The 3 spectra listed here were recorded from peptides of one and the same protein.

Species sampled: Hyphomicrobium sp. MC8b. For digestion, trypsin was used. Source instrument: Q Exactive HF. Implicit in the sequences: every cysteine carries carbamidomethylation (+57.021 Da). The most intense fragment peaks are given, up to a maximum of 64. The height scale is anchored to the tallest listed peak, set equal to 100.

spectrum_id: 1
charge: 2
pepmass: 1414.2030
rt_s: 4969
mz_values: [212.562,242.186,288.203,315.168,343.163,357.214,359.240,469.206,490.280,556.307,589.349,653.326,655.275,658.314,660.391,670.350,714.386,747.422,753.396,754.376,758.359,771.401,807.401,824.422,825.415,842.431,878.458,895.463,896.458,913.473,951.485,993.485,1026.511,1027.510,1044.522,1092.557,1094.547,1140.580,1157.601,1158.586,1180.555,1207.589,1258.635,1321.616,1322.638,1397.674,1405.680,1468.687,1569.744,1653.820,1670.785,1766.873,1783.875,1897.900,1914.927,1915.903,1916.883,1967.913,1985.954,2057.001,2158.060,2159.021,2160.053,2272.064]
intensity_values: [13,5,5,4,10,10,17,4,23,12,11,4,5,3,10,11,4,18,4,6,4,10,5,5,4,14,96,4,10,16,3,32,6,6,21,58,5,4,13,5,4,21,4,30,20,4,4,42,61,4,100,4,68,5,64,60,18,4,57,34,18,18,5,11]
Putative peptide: LKDAQNTAAMLTTFNDVDMSAVMALR (strong, 90%)
Assigned peaks:
mz,ion
242.186,b2
288.203,y2
315.168,internal-KDA
357.214,b3
359.240,y3
490.280,y4
556.307,b5
589.349,y5
653.326,b6-NH3
660.391,y6
670.350,b6
747.422,y7
753.396,b7-H2O
754.376,b7-NH3
771.401,b7
824.422,b8-H2O
825.415,b8-NH3
842.431,b8
878.458,y8
895.463,b9-H2O
896.458,b9-NH3
913.473,b9
993.485,y9
1026.511,b10-H2O
1027.510,b10-H2O iso1
1044.522,b10
1092.557,y10
1140.580,b11-NH3
1157.601,b11
1207.589,y11
1258.635,b12
1321.616,y12
1405.680,prec-NH3^2
1468.687,y13
1569.744,y14
1670.785,y15
1766.873,y16-NH3
1783.875,y16
1897.900,y17-NH3
1914.927,y17
1967.913,y18-H2O
1985.954,y18
2057.001,y19
2158.060,y20
2272.064,y21

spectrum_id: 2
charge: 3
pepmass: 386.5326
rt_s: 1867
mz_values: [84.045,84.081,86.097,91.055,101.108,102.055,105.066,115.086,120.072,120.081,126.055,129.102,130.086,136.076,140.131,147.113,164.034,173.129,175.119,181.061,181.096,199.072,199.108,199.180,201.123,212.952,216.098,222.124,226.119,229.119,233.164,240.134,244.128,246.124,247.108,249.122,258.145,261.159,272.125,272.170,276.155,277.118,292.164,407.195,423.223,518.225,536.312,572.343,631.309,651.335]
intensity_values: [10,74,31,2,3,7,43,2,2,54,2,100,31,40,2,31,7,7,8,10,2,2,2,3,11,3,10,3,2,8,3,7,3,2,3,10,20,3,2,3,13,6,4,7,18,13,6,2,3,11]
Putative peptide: SQYKDIFEK (very strong, 99%)
Assigned peaks:
mz,ion
84.045,E-H2O immonium
84.081,K-NH3 immonium
86.097,L/I immonium
101.108,K immonium
102.055,E immonium
120.081,F immonium
129.102,y1-H2O
130.086,y1-NH3
136.076,Y immonium
147.113,y1
199.072,b2-NH3
201.123,internal-DI-CO
216.098,b2
229.119,internal-DI
233.164,internal-IF-CO
244.128,internal-KD
249.122,internal-FE-CO
258.145,y2-H2O
261.159,internal-IF
276.155,y2
277.118,internal-FE
292.164,internal-YK
407.195,internal-YKD
423.223,y3
536.312,y4
651.335,y5

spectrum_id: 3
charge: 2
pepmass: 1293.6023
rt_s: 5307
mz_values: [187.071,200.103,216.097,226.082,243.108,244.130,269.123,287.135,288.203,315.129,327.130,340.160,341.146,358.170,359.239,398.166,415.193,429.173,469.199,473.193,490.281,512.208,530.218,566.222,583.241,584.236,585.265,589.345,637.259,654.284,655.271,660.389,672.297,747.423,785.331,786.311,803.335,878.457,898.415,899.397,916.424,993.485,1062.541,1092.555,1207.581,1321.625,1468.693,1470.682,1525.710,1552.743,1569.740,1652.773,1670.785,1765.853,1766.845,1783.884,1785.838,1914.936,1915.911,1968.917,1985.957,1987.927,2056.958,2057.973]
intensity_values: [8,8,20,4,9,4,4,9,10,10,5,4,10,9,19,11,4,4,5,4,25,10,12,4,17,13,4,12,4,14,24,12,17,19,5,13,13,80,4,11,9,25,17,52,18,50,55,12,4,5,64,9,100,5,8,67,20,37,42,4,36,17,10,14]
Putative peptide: DAQNTAAMLTTFNDVDMSAVMALR (very strong, 99%)
Assigned peaks:
mz,ion
187.071,b2
200.103,internal-AQ
216.097,internal-NT
243.108,internal-QN
244.130,internal-TAA
287.135,a3
288.203,y2
315.129,b3
358.170,internal-NTAA
359.239,y3
415.193,internal-AQNT
429.173,b4
490.281,y4
512.208,b5-H2O
530.218,b5
583.241,b6-H2O
584.236,b6-NH3
589.345,y5
654.284,b7-H2O
655.271,b7-NH3
660.389,y6
672.297,b7
747.423,y7
785.331,b8-H2O
786.311,b8-NH3
803.335,b8
878.457,y8
898.415,b9-H2O
899.397,b9-NH3
916.424,b9
993.485,y9
1092.555,y10
1207.581,y11
1321.625,y12
1468.693,y13
1569.740,y14
1652.773,y15-H2O
1670.785,y15
1765.853,y16-H2O
1766.845,y16-NH3
1783.884,y16
1914.936,y17
1968.917,y18-NH3
1985.957,y18
2056.958,y19
2057.973,y19 iso1

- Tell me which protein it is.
  Dihydrolipoyllysine-residue succinyltransferase component of 2-oxoglutarate dehydrogenase complex (SAMN04488557_3218, A0A1I7NSC6, Hyphomicrobium facile).

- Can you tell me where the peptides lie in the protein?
  LKDAQNTAAMLTTFNDVDMSAVMALR (221-246), DAQNTAAMLTTFNDVDMSAVMALR (223-246), SQYKDIFEK (247-255).

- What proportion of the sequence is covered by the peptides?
  Of the 434 residues in the protein, the peptides cover 35, or 8%.